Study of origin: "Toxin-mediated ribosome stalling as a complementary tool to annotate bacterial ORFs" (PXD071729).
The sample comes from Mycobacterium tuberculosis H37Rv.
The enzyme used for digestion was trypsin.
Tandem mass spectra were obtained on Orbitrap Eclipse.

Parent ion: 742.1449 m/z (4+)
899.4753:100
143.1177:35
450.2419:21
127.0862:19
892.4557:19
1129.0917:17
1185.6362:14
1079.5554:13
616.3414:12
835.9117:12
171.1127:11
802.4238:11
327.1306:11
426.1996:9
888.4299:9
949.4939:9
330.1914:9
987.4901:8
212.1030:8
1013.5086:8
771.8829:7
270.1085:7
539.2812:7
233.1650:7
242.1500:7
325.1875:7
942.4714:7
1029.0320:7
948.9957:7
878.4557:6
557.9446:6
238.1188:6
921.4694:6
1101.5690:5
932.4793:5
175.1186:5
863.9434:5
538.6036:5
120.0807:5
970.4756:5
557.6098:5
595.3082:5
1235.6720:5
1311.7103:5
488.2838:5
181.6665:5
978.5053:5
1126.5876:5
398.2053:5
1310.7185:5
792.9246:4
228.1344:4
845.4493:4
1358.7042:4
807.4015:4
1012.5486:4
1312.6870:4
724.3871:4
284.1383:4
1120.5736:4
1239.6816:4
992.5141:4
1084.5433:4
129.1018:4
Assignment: AVGPGDVIVTTELEHHANLIPWQELAR
P(correct): 0.99
Formula: C133H209N37O40; Theoretical neutral mass: 2964.5458 Da; Mass error: +1.6 ppm; Backbone bonds with an ion: 18 of 26; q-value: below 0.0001
Fragment annotation: a2 (143.1177), b2 (171.1127), y1 (175.1186), internal-GPG (212.1030), b3 (228.1344), internal-PGD (270.1085), internal-PW (284.1383), b4 (325.1875), internal-GPGD (327.1306), y7²⁺ (450.2419), y4 (488.2838), y5 (616.3414), y12²⁺ (724.3871), y13²⁺ (792.9246), y6 (802.4238), b17²⁺ (863.9434), y7 (899.4753), y25³⁺ (932.4793), y16²⁺ (978.5053), y8 (1012.5486), y17²⁺ (1029.0320), y18²⁺ (1079.5554), y19-NH3²⁺ (1120.5736), y19²⁺ (1129.0917), y20²⁺ (1185.6362), y10 (1239.6816), y11 (1310.7185), y23-NH3²⁺ (1312.6870)